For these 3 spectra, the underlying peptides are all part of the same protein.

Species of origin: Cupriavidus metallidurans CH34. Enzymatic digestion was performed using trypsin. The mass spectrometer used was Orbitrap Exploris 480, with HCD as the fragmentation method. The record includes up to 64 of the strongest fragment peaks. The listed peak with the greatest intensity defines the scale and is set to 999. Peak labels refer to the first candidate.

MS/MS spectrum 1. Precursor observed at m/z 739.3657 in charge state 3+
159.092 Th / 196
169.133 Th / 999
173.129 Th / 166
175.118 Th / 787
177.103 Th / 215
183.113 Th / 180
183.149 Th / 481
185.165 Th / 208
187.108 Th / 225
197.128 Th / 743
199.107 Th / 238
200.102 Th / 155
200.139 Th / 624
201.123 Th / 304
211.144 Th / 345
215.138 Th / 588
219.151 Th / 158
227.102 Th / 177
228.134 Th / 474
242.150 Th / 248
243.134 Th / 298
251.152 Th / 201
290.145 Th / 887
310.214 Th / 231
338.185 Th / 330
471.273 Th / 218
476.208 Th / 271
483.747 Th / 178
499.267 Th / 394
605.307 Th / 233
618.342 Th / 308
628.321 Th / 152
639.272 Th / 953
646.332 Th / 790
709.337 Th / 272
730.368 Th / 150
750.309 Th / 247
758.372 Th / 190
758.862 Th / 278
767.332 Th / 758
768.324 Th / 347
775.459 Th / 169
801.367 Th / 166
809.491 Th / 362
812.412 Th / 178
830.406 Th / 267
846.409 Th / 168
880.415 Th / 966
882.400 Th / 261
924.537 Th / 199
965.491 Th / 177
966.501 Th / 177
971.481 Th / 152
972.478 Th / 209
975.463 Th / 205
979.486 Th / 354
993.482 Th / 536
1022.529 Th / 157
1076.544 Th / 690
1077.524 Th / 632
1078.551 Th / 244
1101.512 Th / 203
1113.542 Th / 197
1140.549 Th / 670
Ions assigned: 169.133 (internal-PV-CO); 175.118 (y1); 197.128 (internal-PV); 215.138 (internal-TL); 242.150 (internal-LQ); 251.152 (internal-LH); 290.145 (y2); 310.214 (internal-PVL); 471.273 (a4); 476.208 (y4); 499.267 (b4); 618.342 (a5); 628.321 (b5-H2O); 639.272 (y5); 646.332 (b5); 750.309 (y6-NH3); 767.332 (y6); 812.412 (b7-H2O); 880.415 (y7); 965.491 (a8); 966.501 (a8 iso1); 975.463 (b8-H2O); 979.486 (y8); 993.482 (b8); 1076.544 (y9); 1140.549 (b9)
Leading candidate: FTLHFPSYFPVLQYADDR (99%)

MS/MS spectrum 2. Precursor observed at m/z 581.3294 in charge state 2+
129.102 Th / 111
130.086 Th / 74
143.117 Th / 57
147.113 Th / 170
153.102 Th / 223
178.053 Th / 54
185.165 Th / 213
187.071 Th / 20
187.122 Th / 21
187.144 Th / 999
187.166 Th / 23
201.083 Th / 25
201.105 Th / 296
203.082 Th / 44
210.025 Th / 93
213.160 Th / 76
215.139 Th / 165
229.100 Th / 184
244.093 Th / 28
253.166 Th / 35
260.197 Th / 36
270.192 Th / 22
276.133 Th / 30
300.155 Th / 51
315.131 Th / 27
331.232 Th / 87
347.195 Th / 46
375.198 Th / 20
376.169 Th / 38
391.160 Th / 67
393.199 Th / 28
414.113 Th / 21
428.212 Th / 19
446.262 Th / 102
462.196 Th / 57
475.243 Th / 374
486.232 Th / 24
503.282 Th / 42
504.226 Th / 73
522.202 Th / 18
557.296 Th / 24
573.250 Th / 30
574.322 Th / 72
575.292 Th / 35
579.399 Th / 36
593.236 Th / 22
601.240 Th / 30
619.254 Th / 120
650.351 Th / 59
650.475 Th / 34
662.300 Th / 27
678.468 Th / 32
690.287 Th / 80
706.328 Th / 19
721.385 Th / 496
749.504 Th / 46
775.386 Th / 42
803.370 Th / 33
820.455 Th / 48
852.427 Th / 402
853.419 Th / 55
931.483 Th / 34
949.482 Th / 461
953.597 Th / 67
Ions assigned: 129.102 (y1-H2O); 130.086 (y1-NH3); 147.113 (y1); 185.165 (a2); 213.160 (b2); 300.155 (internal-LEG); 347.195 (y3); 446.262 (y4); 503.282 (y5); 650.351 (y6); 820.455 (y8); 931.483 (y9-H2O)
Leading candidate: VLEGLFGVAEK (99%)

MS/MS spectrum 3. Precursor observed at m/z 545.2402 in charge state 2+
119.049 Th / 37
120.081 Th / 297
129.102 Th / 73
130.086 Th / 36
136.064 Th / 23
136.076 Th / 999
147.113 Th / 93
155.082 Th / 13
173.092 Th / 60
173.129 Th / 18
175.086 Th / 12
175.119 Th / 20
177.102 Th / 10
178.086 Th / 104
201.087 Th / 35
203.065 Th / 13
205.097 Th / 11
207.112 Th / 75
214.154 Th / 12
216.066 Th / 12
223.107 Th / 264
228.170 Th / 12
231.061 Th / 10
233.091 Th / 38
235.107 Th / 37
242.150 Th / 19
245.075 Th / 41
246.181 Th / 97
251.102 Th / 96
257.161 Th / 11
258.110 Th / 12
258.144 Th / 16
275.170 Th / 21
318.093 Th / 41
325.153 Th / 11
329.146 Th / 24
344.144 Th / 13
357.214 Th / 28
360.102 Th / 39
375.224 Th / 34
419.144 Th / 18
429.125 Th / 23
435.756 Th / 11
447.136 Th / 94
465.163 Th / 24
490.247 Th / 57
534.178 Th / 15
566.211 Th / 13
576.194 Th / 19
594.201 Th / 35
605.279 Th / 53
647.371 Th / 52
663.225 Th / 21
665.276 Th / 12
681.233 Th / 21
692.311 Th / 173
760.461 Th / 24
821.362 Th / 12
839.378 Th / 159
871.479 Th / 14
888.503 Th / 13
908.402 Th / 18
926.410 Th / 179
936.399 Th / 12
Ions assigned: 120.081 (F immonium); 129.102 (y1-H2O); 130.086 (y1-NH3); 136.076 (Y immonium); 147.113 (y1); 203.065 (internal-SD); 207.112 (internal-SF-CO); 223.107 (a2); 228.170 (y2-H2O); 231.061 (internal-DD); 233.091 (b2-H2O); 235.107 (internal-SF); 245.075 (internal-DE); 246.181 (y2); 251.102 (b2); 318.093 (internal-SDD); 344.144 (internal-DEV); 357.214 (y3-H2O); 360.102 (internal-DDE); 375.224 (y3); 447.136 (internal-SDDE); 465.163 (internal-FSDD); 490.247 (y4); 605.279 (y5); 692.311 (y6); 821.362 (y7-H2O); 839.378 (y7); 908.402 (y8-H2O); 926.410 (y8)
Leading candidate: YSFSDDEVK (99%)

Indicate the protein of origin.
oligopeptidase A (prlC, Q1LP49).

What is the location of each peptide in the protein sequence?
FTLHFPSYFPVLQYADDR (219-236), YSFSDDEVK (357-365), VLEGLFGVAEK (373-383).

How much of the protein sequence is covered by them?
In residues: 38 of 700, or 5%.